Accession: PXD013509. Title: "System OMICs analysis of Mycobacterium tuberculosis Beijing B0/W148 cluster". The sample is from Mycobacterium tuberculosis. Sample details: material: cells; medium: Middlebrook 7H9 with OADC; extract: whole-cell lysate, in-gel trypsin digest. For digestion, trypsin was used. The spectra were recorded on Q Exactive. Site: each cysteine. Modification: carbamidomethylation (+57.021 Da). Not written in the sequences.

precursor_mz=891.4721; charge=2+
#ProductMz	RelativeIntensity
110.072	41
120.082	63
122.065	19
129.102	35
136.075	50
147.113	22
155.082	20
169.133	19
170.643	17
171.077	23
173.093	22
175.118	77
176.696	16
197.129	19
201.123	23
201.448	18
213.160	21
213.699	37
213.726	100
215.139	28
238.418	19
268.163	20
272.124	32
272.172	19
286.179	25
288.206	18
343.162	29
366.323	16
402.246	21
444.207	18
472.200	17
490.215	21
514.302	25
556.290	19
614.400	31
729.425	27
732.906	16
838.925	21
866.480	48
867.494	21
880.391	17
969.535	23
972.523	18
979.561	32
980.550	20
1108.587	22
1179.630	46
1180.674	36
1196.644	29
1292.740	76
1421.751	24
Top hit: STTAELAELHDLVGGLR
Match confidence: very strong, 99%
Modifications: none | Calculated monoisotopic mass: 1780.9319 Da | Precursor error: -1.3 ppm | From protein: Uncharacterized protein Rv0250c (Rv0250c, O53672)
Assigned peaks: 110.07 (imm H) | 171.08 (b2-H2O) | 175.12 (y1) | 272.12 (b3-H2O) | 288.21 (y2) | 343.16 (b4-H2O) | 402.25 (y4) | 472.20 (b5-H2O) | 490.22 (b5) | 614.40 (y6) | 729.43 (y7) | 866.48 (y8) | 979.56 (y9) | 1179.63 (y11) | 1292.74 (y12) | 1421.75 (y13)